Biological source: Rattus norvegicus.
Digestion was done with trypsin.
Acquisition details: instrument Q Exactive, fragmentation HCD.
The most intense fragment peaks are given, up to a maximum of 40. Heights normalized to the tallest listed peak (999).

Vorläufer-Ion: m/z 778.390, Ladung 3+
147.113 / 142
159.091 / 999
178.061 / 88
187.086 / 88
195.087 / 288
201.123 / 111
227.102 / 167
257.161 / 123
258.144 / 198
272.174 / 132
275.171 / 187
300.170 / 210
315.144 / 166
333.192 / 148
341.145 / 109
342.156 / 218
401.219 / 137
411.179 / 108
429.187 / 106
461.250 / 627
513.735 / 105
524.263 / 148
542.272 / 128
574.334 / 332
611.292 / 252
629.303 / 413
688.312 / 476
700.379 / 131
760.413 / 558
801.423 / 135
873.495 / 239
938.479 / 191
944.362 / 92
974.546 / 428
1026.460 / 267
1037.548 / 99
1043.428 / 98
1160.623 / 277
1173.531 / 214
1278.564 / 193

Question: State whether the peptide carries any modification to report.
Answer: No reportable modification.

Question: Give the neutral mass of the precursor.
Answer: Subtract 1.00728 from the m/z and multiply the result by 3: 2332.148 Da.

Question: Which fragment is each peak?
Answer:
147.11	y1 +K
275.17	y2 +Q
461.25	y3 +W
574.33	y4 +L
760.41	y5 +W
873.50	y6 +I
974.55	y7 +T
1160.62	y8 +W
195.09	b2 +GH
342.16	b3 +F
429.19	b4 +S
542.27	b5 +L
629.30	b6 +S
1026.46	b10
513.74	b10++
1173.53	b11 +F
257.16	y2-H2O
258.14	y2-NH3
411.18	b4-H2O
524.26	b5-H2O
611.29	b6-H2O
201.12	internal SL
227.10	internal PE
272.17	internal IW-CO
300.17	internal IW
315.14	internal WQ
341.15	internal PEN
401.22	internal WTI
159.09	Imm-W

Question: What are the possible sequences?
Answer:
1. GHFSLSPENGFWTIWLWQK	high

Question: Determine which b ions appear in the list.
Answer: b2, b3, b4, b5, b6, b10 and b11.

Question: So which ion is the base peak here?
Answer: Identity of m/z 159.091: Imm-W - the immonium ion of tryptophan.

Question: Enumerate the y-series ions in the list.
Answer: y1, y2, y3, y4, y5, y6, y7 and y8.